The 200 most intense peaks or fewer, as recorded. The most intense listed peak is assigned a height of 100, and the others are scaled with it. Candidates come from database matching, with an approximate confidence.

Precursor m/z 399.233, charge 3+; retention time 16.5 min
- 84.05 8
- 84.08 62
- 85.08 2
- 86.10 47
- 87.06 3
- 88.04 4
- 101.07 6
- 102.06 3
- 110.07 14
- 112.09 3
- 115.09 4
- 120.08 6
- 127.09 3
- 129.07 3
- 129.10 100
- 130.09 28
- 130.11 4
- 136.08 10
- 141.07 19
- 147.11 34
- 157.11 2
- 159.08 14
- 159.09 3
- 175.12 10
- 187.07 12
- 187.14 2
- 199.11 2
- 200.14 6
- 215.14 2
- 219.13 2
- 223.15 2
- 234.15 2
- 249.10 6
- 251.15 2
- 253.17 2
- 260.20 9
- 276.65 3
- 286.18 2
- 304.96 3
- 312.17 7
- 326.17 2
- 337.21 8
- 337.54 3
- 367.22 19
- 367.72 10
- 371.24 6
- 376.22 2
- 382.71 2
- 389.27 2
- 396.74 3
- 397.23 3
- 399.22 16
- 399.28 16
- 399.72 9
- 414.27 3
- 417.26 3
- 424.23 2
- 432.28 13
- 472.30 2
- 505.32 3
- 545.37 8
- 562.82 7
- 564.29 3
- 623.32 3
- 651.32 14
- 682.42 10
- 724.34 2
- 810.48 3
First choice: ADAKQHIATLK
Probability: 99%
Elemental formula: C52H90N16O16
Calculated monoisotopic mass: 1194.6721 Da
Matched intensity: 68%
Backbone bonds with an ion: 8 of 10
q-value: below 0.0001
Organism: Dreissena polymorpha
Assigned peaks: Q-NH3 immonium at 84.05; K-NH3 immonium at 84.08; K-NH3 immonium isotope at 85.08; L/I immonium at 86.10; D immonium at 88.04; Q immonium at 101.07; H immonium at 110.07; y1-H2O+ at 129.10; y1-NH3+ at 130.09; y1-H2O+ isotope at 130.11; y1+ at 147.11; a2+ at 159.08; b2+ at 187.07; y2+ at 260.20; b6++ at 326.17; y9+++ at 337.21; y9+++ isotope at 337.54; b7++ at 382.71; y7-H2O++ at 396.74; y7-NH3++ at 397.23; y4-H2O+ at 414.27; y4+ at 432.28; y9++ at 505.32; y5+ at 545.37; y10++ at 562.82; a6+ at 623.32; b6+ at 651.32; y6+ at 682.42; y7+ at 810.48

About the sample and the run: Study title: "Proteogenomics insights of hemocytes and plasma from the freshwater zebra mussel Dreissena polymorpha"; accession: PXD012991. Species sampled: Dreissena polymorpha. Cleavage enzyme: trypsin. Measured on Q Exactive.